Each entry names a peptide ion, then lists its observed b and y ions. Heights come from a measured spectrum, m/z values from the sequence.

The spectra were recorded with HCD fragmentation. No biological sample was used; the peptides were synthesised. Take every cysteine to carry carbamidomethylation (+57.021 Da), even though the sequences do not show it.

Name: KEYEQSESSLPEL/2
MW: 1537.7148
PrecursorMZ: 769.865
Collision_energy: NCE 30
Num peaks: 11
132.102 1 y1
261.145 5 y2
358.197 100 y3
471.281 3 y4
550.251 2 b4
678.309 3 b5
765.341 2 b6
894.384 4 b7
981.416 3 b8
1068.448 7 b9
1181.532 28 b10

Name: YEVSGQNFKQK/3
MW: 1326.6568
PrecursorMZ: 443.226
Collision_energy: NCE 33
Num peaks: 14
147.113 32 y1
275.171 21 y2
293.113 71 b2
396.722 7 y6++
403.266 21 y3
425.233 32 y7++
468.749 100 y8++
518.283 39 y9++
550.335 21 y4
582.804 7 y10++
664.378 36 y5
792.436 7 y6
849.458 36 y7
936.490 57 y8

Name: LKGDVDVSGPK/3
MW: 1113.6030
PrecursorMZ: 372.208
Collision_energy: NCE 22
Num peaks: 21
147.113 2 y1
194.613 6 y4++
207.621 6 b4++
242.186 4 b2
244.147 3 y5++
244.166 8 y2
257.155 1 b5++
301.187 23 y3
301.661 2 y6++
314.669 20 b6++
364.203 2 b7++
388.219 100 y4
407.719 1 b8++
414.235 14 b4
487.287 32 y5
501.267 8 y10++
513.303 10 b5
602.314 22 y6
628.330 69 b6
701.383 1 y7
727.398 6 b7

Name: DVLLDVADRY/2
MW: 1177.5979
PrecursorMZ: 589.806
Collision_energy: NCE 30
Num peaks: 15
182.081 2 y1
215.103 77 b2
328.187 53 b3
338.182 11 y2
426.217 1 y7++
441.271 6 b4
453.209 8 y3
482.759 2 y8++
524.246 29 y4
556.298 4 b5
623.315 35 y5
738.342 100 y6
851.426 71 y7
964.510 39 y8
997.531 2 b9